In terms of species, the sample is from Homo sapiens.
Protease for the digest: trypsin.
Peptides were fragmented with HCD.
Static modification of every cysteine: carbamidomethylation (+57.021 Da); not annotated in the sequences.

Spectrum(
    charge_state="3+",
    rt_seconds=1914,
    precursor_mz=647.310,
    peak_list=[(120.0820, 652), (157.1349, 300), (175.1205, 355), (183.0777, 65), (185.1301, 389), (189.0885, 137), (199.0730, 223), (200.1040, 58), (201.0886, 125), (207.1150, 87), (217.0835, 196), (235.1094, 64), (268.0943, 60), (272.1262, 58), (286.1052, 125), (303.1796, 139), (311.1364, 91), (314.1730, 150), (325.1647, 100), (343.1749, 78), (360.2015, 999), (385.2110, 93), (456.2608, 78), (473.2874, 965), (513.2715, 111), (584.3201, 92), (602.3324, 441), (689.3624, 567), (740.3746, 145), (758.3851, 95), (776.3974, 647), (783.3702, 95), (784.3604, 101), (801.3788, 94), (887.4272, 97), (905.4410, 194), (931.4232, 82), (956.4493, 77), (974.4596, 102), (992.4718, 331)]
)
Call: LAEAQSNSFSESSELGQR, 99%
Molecular formula: C79H126N24O33; Theoretical neutral mass: 1938.8919 Da; Share of listed intensity explained: 93%; Backbone bonds with an ion: 14 of 17; From protein: Zinc finger matrin-type protein 3 (ZMAT3, Q9HA38); Residues: 177-194; Protein's organism: Homo sapiens; Precursor neutral mass: 1938.908 Da; Residues the ladder does not order: L1-A2, S6-S8
Peaks accounted for: immonium F = 120.0820, a2 = 157.1349, y1 = 175.1205, internal AE-H2O = 183.0777, b2 = 185.1301, internal SE-CO = 189.0885, internal SE-H2O = 199.0730, internal AQ = 200.1040, internal AE = 201.0886, internal SF-CO = 207.1150, internal SE = 217.0835, internal SF = 235.1094, internal AEA = 272.1262, y2 = 303.1796, b3 = 314.1730, y3-NH3 = 343.1749, y3 = 360.2015, b4 = 385.2110, y4-NH3 = 456.2608, y4 = 473.2874, b5 = 513.2715, y5-H2O = 584.3201, y5 = 602.3324, y6 = 689.3624, y7-H2O = 758.3851, y7 = 776.3974, b8-H2O = 783.3702, b8-NH3 = 784.3604, b8 = 801.3788, y8-H2O = 887.4272, y8 = 905.4410, b9-NH3 = 931.4232, y9-H2O = 974.4596, y9 = 992.4718